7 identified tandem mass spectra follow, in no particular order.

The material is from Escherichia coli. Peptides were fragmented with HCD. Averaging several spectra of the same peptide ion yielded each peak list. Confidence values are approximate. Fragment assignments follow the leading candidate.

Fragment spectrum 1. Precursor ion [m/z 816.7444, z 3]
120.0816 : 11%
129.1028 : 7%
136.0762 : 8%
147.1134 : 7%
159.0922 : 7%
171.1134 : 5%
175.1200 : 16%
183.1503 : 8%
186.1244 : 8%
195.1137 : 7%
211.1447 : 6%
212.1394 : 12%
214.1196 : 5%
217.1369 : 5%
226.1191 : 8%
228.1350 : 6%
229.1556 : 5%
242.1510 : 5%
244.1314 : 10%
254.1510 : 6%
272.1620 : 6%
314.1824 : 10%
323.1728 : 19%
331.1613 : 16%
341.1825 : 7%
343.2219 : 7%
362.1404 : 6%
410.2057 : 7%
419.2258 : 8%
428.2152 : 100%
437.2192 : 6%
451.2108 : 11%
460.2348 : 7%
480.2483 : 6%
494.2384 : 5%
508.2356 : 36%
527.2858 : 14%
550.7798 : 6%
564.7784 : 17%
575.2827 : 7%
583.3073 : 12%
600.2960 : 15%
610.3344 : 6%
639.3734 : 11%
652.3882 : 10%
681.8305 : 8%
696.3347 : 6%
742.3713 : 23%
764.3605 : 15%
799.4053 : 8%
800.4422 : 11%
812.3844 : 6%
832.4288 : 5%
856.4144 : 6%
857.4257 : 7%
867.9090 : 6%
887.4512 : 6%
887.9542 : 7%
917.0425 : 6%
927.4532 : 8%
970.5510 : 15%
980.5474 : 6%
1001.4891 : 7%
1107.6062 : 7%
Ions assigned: {"y1 +R": 175.1200, "y4 +GPM": 460.2348, "y7 +PAN": 742.3713, "y8 +N": 856.4144, "y9 +A": 927.4532, "b2 +GI": 171.1134, "b3 +T": 272.1620, "b10": 980.5474, "b3-H2O": 254.1510, "y8 13C": 857.4257}
Call: GITIN(deam)VVQPGPIDTDANPANGPMR
Match confidence: very likely
Mods: deamidation on N5
Explained intensity: 13%
Bonds covered: 8 of 23
Organism: Escherichia coli

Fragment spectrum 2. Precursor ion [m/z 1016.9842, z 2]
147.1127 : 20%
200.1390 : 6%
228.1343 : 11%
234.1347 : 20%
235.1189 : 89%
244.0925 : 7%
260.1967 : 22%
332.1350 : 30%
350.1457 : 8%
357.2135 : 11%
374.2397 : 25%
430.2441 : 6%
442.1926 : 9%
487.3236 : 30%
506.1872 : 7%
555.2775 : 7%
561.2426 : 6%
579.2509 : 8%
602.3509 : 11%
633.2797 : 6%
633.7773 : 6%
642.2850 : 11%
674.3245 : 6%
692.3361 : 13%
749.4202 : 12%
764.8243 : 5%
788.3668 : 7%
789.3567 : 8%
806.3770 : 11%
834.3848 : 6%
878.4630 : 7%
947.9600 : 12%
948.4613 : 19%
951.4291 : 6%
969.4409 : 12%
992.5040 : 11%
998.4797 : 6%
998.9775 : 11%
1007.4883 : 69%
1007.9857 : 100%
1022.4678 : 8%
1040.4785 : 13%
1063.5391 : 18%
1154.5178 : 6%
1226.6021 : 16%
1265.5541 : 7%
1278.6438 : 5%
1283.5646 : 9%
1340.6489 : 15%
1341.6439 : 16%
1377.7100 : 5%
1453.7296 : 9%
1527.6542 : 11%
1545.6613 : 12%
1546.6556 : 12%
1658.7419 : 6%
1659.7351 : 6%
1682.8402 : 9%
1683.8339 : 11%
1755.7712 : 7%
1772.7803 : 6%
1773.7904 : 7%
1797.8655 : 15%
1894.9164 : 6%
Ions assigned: {"y1 +K": 147.1127, "y2 +I": 260.1967, "y3 +N": 374.2397, "y4 +L": 487.3236, "y5 +D": 602.3509, "y6 +F": 749.4202, "y7 +E": 878.4630, "y11": 1341.6439, "y14 +TQL": 1683.8339, "y16++ +PD": 948.4613, "b2 +HP": 235.1189, "b3 +D": 350.1457, "b5 +TQ": 579.2509, "b6 +L": 692.3361, "b7 +N": 806.3770, "b8 +Y": 969.4409, "b9 +A": 1040.4785, "b13": 1546.6556, "b14 +L": 1659.7351, "y3-NH3": 357.2135, "b3-H2O": 332.1350, "b5-H2O": 561.2426, "b6-H2O": 674.3245, "b7-H2O": 788.3668, "b7-NH3": 789.3567, "b8-H2O": 951.4291, "b9-H2O": 1022.4678, "b11-H2O++": 633.7773, "b13-H2O++": 764.8243, "b15-H2O": 1755.7712, "prec-H2O++": 1007.9857, "internal LN-CO": 200.1390, "internal LN": 228.1343, "internal PDTQ": 442.1926, "internal PDTQL": 555.2775}
Call: HPDTQLNYAN(deam)EFDLNIK
Match confidence: very likely
Mods: deamidation on N10
Explained intensity: 63%
Bonds covered: 15 of 16
Organism: Escherichia coli

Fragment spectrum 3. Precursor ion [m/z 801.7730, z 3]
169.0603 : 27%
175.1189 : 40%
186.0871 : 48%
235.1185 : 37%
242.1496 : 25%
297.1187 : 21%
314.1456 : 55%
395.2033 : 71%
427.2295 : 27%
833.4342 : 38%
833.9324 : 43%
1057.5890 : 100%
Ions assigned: {"y1 +R": 175.1189, "y9": 1057.5890, "y14++": 833.4342, "b2 +GQ": 186.0871, "b3 +Q": 314.1456, "b4 +L": 427.2295, "b2-NH3": 169.0603, "b3-NH3": 297.1187, "internal PH": 235.1185, "internal QL": 242.1496, "y14++ 13C": 833.9324}
Call: GQQLVLVPNPHYPGNKPNFKR
Match confidence: very likely
Mods: none
Explained intensity: 87%
Bonds covered: 6 of 20
Organism: Escherichia coli

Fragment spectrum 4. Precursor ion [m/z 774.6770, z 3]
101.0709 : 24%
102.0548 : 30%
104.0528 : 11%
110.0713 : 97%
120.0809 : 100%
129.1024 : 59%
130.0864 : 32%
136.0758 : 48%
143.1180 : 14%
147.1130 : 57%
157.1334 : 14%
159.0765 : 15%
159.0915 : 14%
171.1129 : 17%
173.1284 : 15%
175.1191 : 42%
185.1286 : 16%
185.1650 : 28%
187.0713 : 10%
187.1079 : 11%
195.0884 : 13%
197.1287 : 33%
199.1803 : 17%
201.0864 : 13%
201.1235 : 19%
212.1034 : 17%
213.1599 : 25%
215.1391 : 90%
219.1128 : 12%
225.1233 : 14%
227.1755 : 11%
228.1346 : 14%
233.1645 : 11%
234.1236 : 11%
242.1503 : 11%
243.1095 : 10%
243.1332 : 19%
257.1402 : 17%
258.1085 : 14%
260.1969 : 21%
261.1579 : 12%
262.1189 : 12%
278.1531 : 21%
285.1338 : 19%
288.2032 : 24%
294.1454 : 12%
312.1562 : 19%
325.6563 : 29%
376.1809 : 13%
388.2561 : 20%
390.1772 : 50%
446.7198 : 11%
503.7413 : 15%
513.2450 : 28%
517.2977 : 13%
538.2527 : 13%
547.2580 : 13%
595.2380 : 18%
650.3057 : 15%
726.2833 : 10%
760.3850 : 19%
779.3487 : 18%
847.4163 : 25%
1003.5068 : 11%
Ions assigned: {"y1 +K": 147.1130, "y2 +M": 278.1531, "y5 +SDD": 595.2380, "y6 +M": 726.2833, "b2 +HF": 285.1338, "b4 +ID": 513.2450, "b5 +H": 650.3057, "b5++": 325.6563, "b6 +E": 779.3487, "b6++": 390.1772, "b7++ +I": 446.7198, "b8++ +N": 503.7413, "b9++ +S": 547.2580, "y1-H2O": 129.1024, "y1-NH3": 130.0864, "b9-H2O++": 538.2527, "a2": 257.1402, "internal FID": 376.1809, "imm Q": 101.0709, "imm E": 102.0548, "imm M": 104.0528, "imm H": 110.0713, "imm F": 120.0809}
Call: HFIDHEINSIQN(deam)FMSDDMK
Match confidence: very likely
Mods: deamidation on N12
Explained intensity: 47%
Bonds covered: 11 of 18
Organism: Escherichia coli

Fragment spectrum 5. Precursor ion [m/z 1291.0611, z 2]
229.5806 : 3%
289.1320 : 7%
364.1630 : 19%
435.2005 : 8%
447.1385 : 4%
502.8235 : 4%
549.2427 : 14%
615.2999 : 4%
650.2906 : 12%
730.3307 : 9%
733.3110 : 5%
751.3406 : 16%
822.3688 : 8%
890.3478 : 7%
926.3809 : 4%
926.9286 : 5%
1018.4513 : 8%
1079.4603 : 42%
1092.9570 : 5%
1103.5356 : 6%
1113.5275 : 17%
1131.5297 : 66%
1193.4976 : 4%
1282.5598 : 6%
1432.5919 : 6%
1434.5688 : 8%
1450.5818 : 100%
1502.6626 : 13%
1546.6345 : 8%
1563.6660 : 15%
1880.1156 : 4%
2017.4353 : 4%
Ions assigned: {"y3 +C(cam)GK": 364.1630, "y4 +A": 435.2005, "y5 +N": 549.2427, "y6 +T": 650.2906, "y7 +T": 751.3406, "y8 +A": 822.3688, "y10 +PC(cam)": 1079.4603, "y11 +N": 1193.4976, "y13 +PC(cam)": 1450.5818, "y14 +L": 1563.6660, "y16++ +C(cam)K": 926.3809, "b6": 615.2999, "b7 +D": 730.3307, "b8 +C(cam)": 890.3478, "b9 +K": 1018.4513, "b10 +L": 1131.5297, "b13 +PC(cam)N": 1502.6626, "y13-H2O": 1432.5919, "y14-NH3": 1546.6345, "b10-H2O": 1113.5275, "a10": 1103.5356, "prec-NH3++": 1282.5598, "internal C(cam)K": 289.1320, "internal DSED": 447.1385}
Call: GLLDSEDC(cam)KLPC(cam)NPC(cam)ATTNAC(cam)GK
Match confidence: near certain
Mods: carbamidomethylation on C8, carbamidomethylation on C12, carbamidomethylation on C15 and carbamidomethylation on C21
Explained intensity: 91%
Bonds covered: 13 of 22

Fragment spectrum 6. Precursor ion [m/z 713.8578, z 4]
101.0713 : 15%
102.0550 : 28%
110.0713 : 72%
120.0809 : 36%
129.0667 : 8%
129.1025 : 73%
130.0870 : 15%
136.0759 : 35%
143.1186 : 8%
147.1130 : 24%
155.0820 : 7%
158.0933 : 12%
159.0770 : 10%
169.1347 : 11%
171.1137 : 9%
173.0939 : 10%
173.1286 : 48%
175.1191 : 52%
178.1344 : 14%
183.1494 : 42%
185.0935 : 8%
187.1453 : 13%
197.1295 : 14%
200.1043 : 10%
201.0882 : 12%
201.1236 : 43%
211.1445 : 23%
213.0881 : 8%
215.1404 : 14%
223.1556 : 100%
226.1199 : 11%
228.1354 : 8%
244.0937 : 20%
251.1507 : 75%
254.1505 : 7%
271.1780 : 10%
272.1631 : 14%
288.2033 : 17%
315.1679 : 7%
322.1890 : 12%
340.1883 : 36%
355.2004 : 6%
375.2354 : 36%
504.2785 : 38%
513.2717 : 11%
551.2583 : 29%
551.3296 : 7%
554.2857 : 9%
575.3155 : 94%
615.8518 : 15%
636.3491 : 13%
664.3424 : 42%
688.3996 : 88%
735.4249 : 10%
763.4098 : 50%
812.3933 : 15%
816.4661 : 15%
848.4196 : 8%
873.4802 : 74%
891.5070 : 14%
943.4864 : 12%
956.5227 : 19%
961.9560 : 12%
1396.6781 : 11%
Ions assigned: {"y1 +R": 175.1191, "y2 +L": 288.2033, "y3 +S": 375.2354, "y4 +E": 504.2785, "y5 +A": 575.3155, "y6 +L": 688.3996, "y7 +Q": 816.4661, "y8 +G": 873.4802, "b2 +HI": 251.1507, "b3 +A": 322.1890, "b6 +GGD": 551.2583, "b7 +L": 664.3424, "b8 +V": 763.4098, "b9 +K": 891.5070, "b11++ +PI": 551.3296, "b12++ +E": 615.8518, "y1-NH3": 158.0933, "y2-NH3": 271.1780, "y9-CH4SO": 956.5227, "a2": 223.1556, "a7": 636.3491, "a8": 735.4249, "internal AG": 129.0667, "internal AE-CO": 173.0939, "internal SL-CO": 173.1286, "internal PI-CO": 183.1494, "internal AE": 201.0882, "internal SL": 201.1236, "internal PI": 211.1445, "internal PIE": 340.1883, "internal PIEVD": 554.2857, "imm Q": 101.0713, "imm E": 102.0550, "imm H": 110.0713}
Call: HIAGGDLVKPIEVDGSN(deam)EM(ox)GQLAESLR
Match confidence: near certain
Mods: deamidation on N17 and oxidation on M19
Explained intensity: 72%
Bonds covered: 16 of 26
Organism: Escherichia coli

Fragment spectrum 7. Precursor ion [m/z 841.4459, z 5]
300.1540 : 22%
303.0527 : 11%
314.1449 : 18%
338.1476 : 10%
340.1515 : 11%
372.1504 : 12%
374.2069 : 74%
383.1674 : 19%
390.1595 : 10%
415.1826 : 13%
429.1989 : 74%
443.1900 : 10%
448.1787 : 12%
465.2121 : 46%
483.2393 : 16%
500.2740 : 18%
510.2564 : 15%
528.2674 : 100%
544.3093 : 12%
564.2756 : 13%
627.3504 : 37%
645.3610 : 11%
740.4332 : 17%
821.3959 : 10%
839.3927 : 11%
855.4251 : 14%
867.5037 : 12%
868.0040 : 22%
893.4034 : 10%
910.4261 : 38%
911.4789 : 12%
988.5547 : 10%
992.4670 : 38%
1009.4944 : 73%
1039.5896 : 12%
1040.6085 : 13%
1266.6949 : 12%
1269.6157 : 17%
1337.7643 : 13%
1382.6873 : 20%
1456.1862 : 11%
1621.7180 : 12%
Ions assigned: {"y9": 1039.5896, "y12 +ANL": 1337.7643, "y16++": 867.5037, "y19++ +GGQ": 988.5547, "b3 +GIE": 300.1540, "b4 +E": 429.1989, "b5 +V": 528.2674, "b9": 910.4261, "b10 +V": 1009.4944, "b12 +PY": 1269.6157, "b13 +I": 1382.6873, "b5-H2O": 510.2564, "b9-NH3": 893.4034, "b10-NH3": 992.4670, "a5": 500.2740, "internal AGGQ": 314.1449, "internal PYI": 374.2069, "internal GPNN": 383.1674, "internal EEVG": 415.1826, "internal PYIVA": 544.3093, "internal PYIVAT": 645.3610, "y16++ 13C": 868.0040, "y9 13C": 1040.6085}
Call: GIEEVGPNNVPYIVATITSN(deam)SAGGQPVSLANLKAMYSIAKK
Match confidence: very likely
Mods: deamidation on N20
Explained intensity: 70%
Bonds covered: 11 of 40
Organism: Escherichia coli